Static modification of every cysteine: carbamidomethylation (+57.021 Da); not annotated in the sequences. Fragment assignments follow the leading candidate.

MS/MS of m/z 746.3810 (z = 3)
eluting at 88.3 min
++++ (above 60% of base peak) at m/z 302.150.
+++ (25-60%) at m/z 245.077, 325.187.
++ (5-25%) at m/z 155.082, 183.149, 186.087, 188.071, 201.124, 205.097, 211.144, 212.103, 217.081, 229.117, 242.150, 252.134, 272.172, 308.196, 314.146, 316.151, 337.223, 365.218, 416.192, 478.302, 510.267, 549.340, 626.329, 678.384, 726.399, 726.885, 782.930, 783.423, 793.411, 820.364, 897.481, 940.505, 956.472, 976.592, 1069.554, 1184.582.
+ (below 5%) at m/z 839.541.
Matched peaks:
b2	245.08
y16 2+	940.51
a2	217.08
y2	272.17
y8	976.59
y13 2+	782.93
y7	839.54
Putative peptide: DEISDLLSMEQHIDLIIPR (highly likely)
Modified residues: none
Calculated monoisotopic mass: 2236.1409 Da
Precursor error: -8.8 ppm
Intensity explained: 14%
Bond coverage: 6 of 18
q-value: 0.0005
Protein match: Uncharacterized protein (PSYICH_LOCUS665, A0A9P0CKB1)
Location: 533-551
Precursor neutral mass: 2236.121 Da

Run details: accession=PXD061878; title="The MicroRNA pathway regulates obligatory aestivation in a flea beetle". The biological material was derived from Psylliodes chrysocephalus. Sample conditions: material: whole body, adult females (pool of 4). Proteins were proteolysed with trypsin. Mass spectrometer Q Exactive, fragmentation HCD.